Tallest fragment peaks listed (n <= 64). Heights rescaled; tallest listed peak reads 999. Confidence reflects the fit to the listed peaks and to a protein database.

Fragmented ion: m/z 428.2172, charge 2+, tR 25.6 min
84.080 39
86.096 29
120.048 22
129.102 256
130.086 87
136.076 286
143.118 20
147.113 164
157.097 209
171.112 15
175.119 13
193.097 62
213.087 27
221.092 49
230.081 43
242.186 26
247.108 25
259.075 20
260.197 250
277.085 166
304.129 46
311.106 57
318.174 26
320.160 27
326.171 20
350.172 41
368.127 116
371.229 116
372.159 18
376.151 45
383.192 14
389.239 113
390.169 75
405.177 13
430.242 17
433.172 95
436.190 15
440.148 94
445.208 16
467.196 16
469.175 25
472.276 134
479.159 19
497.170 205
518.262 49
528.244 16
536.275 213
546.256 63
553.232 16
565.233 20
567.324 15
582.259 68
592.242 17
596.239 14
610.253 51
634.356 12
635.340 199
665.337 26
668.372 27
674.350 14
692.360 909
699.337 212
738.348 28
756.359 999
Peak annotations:
147.113: y1
260.197: y2
389.239: y3
536.275: y4
699.337: y5
350.172: y5++
756.359: y6
157.097: b2
320.160: b3
467.196: b4
596.239: b5
130.086: y1-NH3
242.186: y2-H2O
371.229: y3-H2O
472.276: y4-CH4SO
518.262: y4-H2O
635.340: y5-CH4SO
318.174: y5-CH4SO++
692.360: y6-CH4SO
738.348: y6-H2O
129.102: a2
193.097: GY-CO internal
221.092: GY internal
259.075: M[+15.9949]E-H2O internal
277.085: M[+15.9949]E internal
311.106: YM[+15.9949] internal
368.127: GYM[+15.9949] internal
372.159: M[+15.9949]EL-H2O internal
390.169: M[+15.9949]EL internal
440.148: YM[+15.9949]E internal
497.170: GYM[+15.9949]E internal
553.232: YM[+15.9949]EL internal
84.080: K-NH3 immonium
86.096: L/I immonium
136.076: Y immonium
Sequences that fit:
1) VGYM[+15.9949]ELK [almost certain, 99%]
Modifications: oxidation on M4
Formula: C38H62N8O12S
Calculated monoisotopic mass: 854.4208 Da
Precursor error: -1.1 ppm
Taxon: Prevotella intermedia
Residues the ladder does not order: none

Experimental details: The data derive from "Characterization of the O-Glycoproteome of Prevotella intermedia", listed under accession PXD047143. Source species: Prevotella intermedia ATCC 25611 = DSM 20706. Experimental condition: strain: ATCC 25611. Protein cleavage by trypsin. Spectra from Orbitrap Fusion Lumos.